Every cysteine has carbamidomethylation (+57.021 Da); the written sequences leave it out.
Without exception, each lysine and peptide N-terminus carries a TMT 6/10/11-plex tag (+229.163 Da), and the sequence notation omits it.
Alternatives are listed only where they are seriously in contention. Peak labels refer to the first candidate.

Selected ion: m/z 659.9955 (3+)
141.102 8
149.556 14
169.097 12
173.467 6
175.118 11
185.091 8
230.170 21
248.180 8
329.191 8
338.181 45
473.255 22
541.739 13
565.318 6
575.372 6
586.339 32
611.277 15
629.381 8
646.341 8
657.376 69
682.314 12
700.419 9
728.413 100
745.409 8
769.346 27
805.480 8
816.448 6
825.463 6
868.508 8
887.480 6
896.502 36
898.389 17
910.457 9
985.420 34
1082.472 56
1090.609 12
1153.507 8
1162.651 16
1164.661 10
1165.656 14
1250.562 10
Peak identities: y1 +R (175.118); y2 +Y (338.181); y5 +ASD (611.277); y6 +A (682.314); y7 +S (769.346); y8 +E (898.389); y9 +S (985.420); y10 +P (1082.472); y10++ (541.739); y11 +A (1153.507); y12 +P (1250.562); b2 +DQ (473.255); b3 +L (586.339); b4 +A (657.376); b5 +A (728.413); b6 +P (825.463); b7 +A (896.502); a4 (629.381); a5 (700.419); a7 (868.508); int. AP-CO (141.102); int. AP (169.097); int. PS (185.091); cleaved tag (230.170)
Candidates: {"DQLAAPAPSESAASDYR": 0.99}
Modified residues: only the fixed ones; Calculated mass: 1976.9642 Da; Precursor mass error: +0.2 ppm; Explained intensity: 80%; Bond coverage: 13 of 16; Protein's organism: Chaetomium thermophilum; Precursor neutral mass: 1976.965 Da; Order not fixed by the main ion series: D1-Q2, A13-D15

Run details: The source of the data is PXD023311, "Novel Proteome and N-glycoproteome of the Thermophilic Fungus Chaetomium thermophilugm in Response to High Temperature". Source species: Thermochaetoides thermophila. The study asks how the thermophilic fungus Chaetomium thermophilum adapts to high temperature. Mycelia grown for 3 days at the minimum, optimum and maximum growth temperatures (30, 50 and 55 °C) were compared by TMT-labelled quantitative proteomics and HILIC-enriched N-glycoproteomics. Experimental condition: strain: CGMCC 3.17990; material: mycelium; medium: CCM medium; time: 3 days growth; temperature: 30, 50 and 55 °C mixed in one TMT set; fraction: 3. Enzyme used for proteolysis: trypsin. How were the spectra acquired? On Q Exactive Plus, using HCD.